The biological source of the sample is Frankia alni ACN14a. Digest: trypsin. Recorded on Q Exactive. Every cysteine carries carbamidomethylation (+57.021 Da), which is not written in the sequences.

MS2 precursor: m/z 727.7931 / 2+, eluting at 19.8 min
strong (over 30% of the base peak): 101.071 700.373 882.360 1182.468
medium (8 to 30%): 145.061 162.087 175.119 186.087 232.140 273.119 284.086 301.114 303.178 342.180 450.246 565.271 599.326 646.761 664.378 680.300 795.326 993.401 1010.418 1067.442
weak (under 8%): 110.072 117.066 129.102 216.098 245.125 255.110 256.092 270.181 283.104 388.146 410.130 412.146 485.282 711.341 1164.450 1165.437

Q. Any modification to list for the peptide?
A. Yes, it bears deamidation on N4.

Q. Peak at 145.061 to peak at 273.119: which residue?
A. Taking the difference yields 128.058, in agreement with glutamine (Q), residue mass 128.059.

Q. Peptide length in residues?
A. It has 14 residues.

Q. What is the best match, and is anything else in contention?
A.
1) SGQN(deam)GQSDDDFAGR (prob. 0.99)

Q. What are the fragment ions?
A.
175.119 → y1
232.140 → y2
303.178 → y3
450.246 → y4
565.271 → y5
680.300 → y6
795.326 → y7
882.360 → y8
1010.418 → y9
1067.442 → y10
1182.468 → y11
145.061 → b2
273.119 → b3
388.146 → b4
1164.450 → y11-H2O
1165.437 → y11-NH3
646.761 → y12-H2O^2
255.110 → b3-H2O
256.092 → b3-NH3
117.066 → a2
245.125 → a3
186.087 → int(GQ)
216.098 → int(QS)
301.114 → int(GQN(deam))
101.071 → immonium Q

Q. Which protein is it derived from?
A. Transcription termination factor Rho (rho, Q0RD98), residues 370 to 383.